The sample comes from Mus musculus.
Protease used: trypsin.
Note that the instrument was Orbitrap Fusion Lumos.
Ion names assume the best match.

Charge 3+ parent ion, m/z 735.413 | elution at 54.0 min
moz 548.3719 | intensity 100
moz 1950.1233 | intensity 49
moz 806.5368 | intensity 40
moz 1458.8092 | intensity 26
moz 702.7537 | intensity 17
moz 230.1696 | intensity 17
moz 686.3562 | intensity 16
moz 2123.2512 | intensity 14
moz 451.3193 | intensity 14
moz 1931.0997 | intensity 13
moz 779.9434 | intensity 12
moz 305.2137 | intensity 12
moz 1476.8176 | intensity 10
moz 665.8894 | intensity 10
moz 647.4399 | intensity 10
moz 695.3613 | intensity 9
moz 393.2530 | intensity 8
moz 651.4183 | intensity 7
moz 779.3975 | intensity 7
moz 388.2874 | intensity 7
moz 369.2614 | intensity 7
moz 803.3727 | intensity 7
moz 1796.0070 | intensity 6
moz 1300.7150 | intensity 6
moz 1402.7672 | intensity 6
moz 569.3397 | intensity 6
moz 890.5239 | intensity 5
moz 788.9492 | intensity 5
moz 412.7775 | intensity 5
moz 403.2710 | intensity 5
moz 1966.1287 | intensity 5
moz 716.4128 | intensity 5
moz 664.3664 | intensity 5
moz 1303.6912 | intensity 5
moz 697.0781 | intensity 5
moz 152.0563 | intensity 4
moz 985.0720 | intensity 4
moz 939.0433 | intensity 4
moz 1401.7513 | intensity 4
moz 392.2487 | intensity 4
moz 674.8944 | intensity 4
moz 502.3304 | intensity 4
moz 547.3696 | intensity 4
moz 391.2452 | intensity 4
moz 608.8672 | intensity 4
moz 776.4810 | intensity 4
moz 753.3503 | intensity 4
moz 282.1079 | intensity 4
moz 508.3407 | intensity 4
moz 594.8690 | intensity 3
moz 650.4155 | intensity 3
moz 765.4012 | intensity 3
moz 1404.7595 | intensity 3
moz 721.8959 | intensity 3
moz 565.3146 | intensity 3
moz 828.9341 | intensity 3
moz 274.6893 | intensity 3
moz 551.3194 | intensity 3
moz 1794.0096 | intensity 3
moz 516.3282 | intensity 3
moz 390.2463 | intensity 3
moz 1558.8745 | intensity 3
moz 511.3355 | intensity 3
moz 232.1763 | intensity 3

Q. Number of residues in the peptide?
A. Number of residues: 11.

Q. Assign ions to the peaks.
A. 451.3193: y1; 548.3719: y2; 274.6893: y2 2+; 647.4399: y3; 776.4810: y4; 890.5239: y5; 1300.7150: y9; 369.2614: b1 2+; 565.3146: b4 2+; 779.3975: b8 2+; 828.9341: b9 2+; 806.5368: b2-H3PO4; 516.3282: b4-H3PO4 2+; 608.8672: b6-H3PO4 2+; 665.8894: b7-H3PO4 2+; 1558.8745: b9-H3PO4; 779.9434: b9-H3PO4 2+; 702.7537: prec-H3PO4 3+; 305.2137: cleaved tag

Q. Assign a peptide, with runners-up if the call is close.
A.
1. [TMTpro]-K[TMTpro]S[Phospho]PQGQNEVPK[TMTpro] [0.99]

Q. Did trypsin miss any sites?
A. Count: 1. Location: after K1.

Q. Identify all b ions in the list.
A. b1, b4, b8 and b9.